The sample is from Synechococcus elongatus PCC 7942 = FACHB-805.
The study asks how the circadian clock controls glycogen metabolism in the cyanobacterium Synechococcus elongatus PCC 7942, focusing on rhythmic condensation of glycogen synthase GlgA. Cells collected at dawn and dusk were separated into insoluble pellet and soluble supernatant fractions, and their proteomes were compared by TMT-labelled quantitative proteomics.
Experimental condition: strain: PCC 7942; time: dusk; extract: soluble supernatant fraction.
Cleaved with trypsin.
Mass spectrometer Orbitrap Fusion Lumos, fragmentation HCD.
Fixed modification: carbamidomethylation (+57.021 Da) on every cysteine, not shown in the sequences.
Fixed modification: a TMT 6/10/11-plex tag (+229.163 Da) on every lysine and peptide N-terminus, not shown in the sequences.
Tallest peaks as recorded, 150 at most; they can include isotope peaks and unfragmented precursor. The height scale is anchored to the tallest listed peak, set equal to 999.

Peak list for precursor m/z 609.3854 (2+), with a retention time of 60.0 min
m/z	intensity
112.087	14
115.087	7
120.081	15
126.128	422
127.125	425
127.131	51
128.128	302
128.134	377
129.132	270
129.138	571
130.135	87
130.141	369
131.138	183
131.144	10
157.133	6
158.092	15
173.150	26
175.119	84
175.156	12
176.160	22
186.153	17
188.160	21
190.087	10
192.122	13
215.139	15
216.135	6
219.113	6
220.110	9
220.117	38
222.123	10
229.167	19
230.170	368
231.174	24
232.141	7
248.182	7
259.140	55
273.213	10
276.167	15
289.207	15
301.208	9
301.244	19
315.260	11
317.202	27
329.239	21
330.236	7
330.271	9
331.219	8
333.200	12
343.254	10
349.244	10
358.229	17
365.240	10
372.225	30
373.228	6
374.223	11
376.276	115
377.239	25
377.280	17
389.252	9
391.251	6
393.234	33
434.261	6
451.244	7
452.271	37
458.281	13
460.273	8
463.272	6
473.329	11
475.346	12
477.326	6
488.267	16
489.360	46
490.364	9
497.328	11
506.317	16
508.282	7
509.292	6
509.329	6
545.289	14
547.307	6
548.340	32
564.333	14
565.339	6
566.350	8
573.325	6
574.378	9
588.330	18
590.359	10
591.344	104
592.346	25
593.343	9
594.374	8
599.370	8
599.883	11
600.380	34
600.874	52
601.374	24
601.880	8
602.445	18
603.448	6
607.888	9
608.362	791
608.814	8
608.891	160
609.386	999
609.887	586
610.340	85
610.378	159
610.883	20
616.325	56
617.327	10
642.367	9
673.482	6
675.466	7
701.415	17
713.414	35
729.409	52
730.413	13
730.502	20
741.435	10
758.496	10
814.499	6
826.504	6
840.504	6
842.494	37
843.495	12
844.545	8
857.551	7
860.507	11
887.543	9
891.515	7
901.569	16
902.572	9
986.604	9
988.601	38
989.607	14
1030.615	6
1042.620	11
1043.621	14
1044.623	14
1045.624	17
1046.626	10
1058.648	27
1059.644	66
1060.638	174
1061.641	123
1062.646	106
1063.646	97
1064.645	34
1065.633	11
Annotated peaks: 126.13: reporter ion, 127.13: reporter ion, 127.13: reporter ion, 128.13: reporter ion, 128.13: reporter ion, 129.13: reporter ion, 129.14: reporter ion, 130.14: reporter ion, 130.14: reporter ion, 131.14: reporter ion, 131.14: reporter ion, 230.17: whole tag, 231.17: whole tag M+1, 289.21: a1+, 317.20: b1+, 374.22: b2+, 376.28: y1+, 377.28: y1+ M+1, 460.27: a3+, 488.27: b3+, 489.36: y2+, 490.36: y2+ M+1, 545.29: b4+, 588.33: a5+, 600.38: p-H2O++, 600.87: p-NH3++, 601.37: p-NH3++ M+1, 601.88: p-NH3++ M+2, 602.45: y3+, 603.45: y3+ M+1, 609.39: p++, 609.89: p++ M+1, 616.33: b5+, 617.33: b5+ M+1, 673.48: y4+, 701.42: a6+, 729.41: b6+, 730.41: b6+ M+1, 730.50: y5+, 814.50: a7+, 842.49: b7+, 843.50: b7+ M+1, 844.55: y6+, 901.57: y7+, 902.57: y7+ M+1
Top hit: SGNGAILK
How sure: 0.99
Intensity explained: 64% | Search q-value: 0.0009 | From protein: Gamma-glutamyl phosphate reductase (proA, Q31KX4) | Location: 142-149 | Precursor neutral mass: 1216.756 Da